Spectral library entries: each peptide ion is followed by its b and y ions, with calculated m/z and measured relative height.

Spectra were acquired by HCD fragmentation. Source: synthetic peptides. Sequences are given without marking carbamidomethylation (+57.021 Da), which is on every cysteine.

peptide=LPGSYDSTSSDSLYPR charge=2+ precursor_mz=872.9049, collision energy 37
175.12 12 y1
211.14 12 b2
268.17 7 b3
272.17 44 y2
355.20 5 b4
435.24 19 y3
548.32 7 y4
633.29 4 b6
635.35 100 y5
750.38 11 y6
816.36 15 y15^2
821.37 2 b8
837.41 21 y7
924.44 47 y8
1025.49 40 y9
1112.52 85 y10
1197.49 2 b12
1227.55 65 y11
1390.61 30 y12
1477.64 20 y13
1534.67 46 y14
1631.72 9 y15

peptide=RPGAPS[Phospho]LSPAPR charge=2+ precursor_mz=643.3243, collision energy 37
175.12 100 y1
254.16 67 b2
272.17 33 y2
382.22 39 b4
440.26 54 y4
479.27 13 b5
527.29 18 y5
640.38 27 y6

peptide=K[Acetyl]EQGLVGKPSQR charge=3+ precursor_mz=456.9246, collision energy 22
175.12 3 y1
244.13 17 y4^2
300.16 28 b2
336.69 14 y6^2
386.23 14 y7^2
390.21 2 y3
428.21 11 b3
441.76 2 b8^2
442.77 3 y8^2
471.28 39 y9^2
485.24 6 b4
487.26 91 y4
535.31 100 y10^2
598.32 19 b5
599.83 42 y11^2
672.38 15 y6
697.39 17 b6
754.41 10 b7
771.45 3 y7

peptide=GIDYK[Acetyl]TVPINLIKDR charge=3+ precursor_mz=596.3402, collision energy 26
171.11 22 b2
175.12 5 y1
286.14 27 b3
290.15 2 y2
379.73 3 y6^2
418.24 6 y3
449.20 23 b4
484.80 100 y8^2
531.32 7 y4
534.33 32 y9^2
584.86 76 y10^2
619.31 7 b5
644.41 4 y5
669.91 89 y11^2
751.44 34 y12^2
758.45 10 y6
808.95 76 y13^2
871.54 3 y7
968.59 60 y8
1067.66 7 y9
1168.70 10 y10

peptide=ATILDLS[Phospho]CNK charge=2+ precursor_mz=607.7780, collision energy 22
147.11 8 y1
173.09 21 b2
261.16 3 y2
286.18 24 b3
399.26 25 b4
421.19 6 y3
465.19 6 y7^2
514.29 27 b5
521.74 59 y8^2
572.26 9 y9^2
588.18 24 y4
627.37 8 b6
701.27 17 y5
816.30 92 y6
929.38 100 y7
1042.46 28 y8

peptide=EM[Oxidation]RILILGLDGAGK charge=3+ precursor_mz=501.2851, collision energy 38
147.11 18 y1
204.13 50 y2
273.64 8 b4^2
275.17 20 y3
330.18 6 b5^2
332.19 63 y4
386.72 1 b6^2
433.19 14 b3
447.22 49 y5
546.27 26 b4
560.30 19 y6
614.34 1 b11^2
617.33 100 y7
659.35 73 b5
730.41 43 y8
772.44 40 b6
843.49 4 y9
942.54 4 b8

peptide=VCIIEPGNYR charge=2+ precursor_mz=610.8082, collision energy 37
175.12 9 y1
260.11 63 b2
303.65 2 y5^2
338.18 3 y2
373.19 13 b3
509.25 3 y4
606.30 100 y5
735.34 25 y6
848.43 46 y7
961.51 36 y8
1121.54 3 y9

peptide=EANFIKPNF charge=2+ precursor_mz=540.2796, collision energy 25
166.09 100 y1
201.09 9 b2
280.13 2 y2
315.13 10 b3
377.18 20 y3
457.74 27 b8^2
462.20 3 b4
505.28 38 y4
575.28 3 b5
618.36 32 y5
765.43 16 y6
800.43 5 b7
914.47 37 b8

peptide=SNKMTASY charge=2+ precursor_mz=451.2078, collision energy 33
182.08 100 y1
202.08 8 b2
269.11 47 y2
330.18 8 b3
461.22 8 b4
562.27 7 b5
633.30 12 b6
700.33 9 y6
720.33 6 b7
814.38 2 y7

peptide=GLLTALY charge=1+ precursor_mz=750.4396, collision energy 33
171.11 29 b2
182.08 16 y1
284.20 79 b3
295.17 64 y2
385.24 48 b4
456.28 100 b5
569.37 27 b6

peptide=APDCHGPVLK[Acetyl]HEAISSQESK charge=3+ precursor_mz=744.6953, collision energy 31
147.11 51 y1
234.14 86 y2
284.12 14 b3
363.19 16 y3
444.15 15 b4
558.27 71 y10^2
559.28 21 b10^2
627.81 26 b11^2
643.32 21 y11^2
665.31 85 y6
692.33 88 b12^2
727.85 84 b13^2
778.39 28 y7
784.39 46 b14^2
797.93 52 y14^2
826.44 100 y15^2
827.90 26 b15^2
849.43 84 y8
894.97 59 y16^2
935.45 17 b17^2
947.44 24 b9
978.47 88 y9
1032.49 45 y18^2
1115.53 61 y10
1117.55 80 b10
1285.64 18 y11

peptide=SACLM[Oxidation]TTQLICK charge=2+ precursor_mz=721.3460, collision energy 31
147.11 20 y1
159.08 11 b2
307.14 100 y2
319.11 60 b3
420.23 33 y3
432.19 11 b4
505.75 1 y8^2
533.31 23 y4
562.30 2 y9^2
579.23 5 b5
642.31 12 y10^2
661.37 14 y5
680.27 1 b6
762.42 29 y6
863.47 64 y7
909.38 3 b8
1010.50 62 y8
1022.46 4 b9
1123.58 29 y9
1283.62 5 y10

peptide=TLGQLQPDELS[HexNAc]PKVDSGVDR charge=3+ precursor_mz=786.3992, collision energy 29
175.12 38 y1
215.14 100 b2
272.16 13 b3
400.22 84 b4
513.30 72 b5
533.27 94 y5
641.36 82 b6
648.29 47 y6
747.36 13 y7
972.51 78 y9
982.48 7 b9

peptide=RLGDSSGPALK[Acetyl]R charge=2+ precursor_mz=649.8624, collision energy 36
175.12 59 y1
327.21 5 b3
345.22 12 y2
421.21 2 b9^2
442.24 92 b4
458.31 3 y3
529.27 2 b5
616.30 6 b6
673.33 24 b7
683.42 9 y6
770.45 12 y7
841.42 34 b9
857.48 100 y8
954.50 37 b10
972.51 13 y9
1029.53 21 y10
1124.61 17 b11
1142.62 23 y11